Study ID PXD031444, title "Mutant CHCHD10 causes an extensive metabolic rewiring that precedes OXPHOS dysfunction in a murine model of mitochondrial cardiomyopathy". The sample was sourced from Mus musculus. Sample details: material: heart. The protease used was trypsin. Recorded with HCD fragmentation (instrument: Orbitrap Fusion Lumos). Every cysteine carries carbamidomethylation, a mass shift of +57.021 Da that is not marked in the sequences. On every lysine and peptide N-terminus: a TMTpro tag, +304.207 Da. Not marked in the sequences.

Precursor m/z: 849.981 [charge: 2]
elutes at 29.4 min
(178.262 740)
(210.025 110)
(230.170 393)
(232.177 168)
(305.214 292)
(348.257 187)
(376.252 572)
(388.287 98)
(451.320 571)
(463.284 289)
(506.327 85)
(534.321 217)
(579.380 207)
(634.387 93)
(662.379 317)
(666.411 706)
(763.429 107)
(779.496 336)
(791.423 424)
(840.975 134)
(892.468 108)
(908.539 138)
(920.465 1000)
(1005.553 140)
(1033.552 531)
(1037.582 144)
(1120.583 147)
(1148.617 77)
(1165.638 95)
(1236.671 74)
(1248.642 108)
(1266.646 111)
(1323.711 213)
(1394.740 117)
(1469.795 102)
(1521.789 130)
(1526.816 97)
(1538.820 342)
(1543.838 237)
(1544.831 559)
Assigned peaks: y1 +K (451.320) | y2 +Q (579.380) | y3 +S (666.411) | y4 +I (779.496) | y5 +E (908.539) | y6 +E (1037.582) | y7 +Q (1165.638) | y8 +A (1236.671) | y9 +S (1323.711) | b1 +A (376.252) | b2 +S (463.284) | b3 +A (534.321) | b4 +Q (662.379) | b5 +E (791.423) | b6 +E (920.465) | b7 +I (1033.552) | b8 +S (1120.583) | b9 +Q (1248.642) | y7-17 (1148.617) | a1 (348.257) | a3 (506.327) | a4 (634.387) | a5 (763.429) | a6 (892.468) | a7 (1005.553) | prec-18^2 (840.975) | intact tag (305.214)
Rank 1: ASAQEEISQK [0.99]
PTMs: only the fixed ones
Source protein: Titin (Ttn, A2ASS6)
Location: 34755-34764
Neutral mass: 1697.947 Da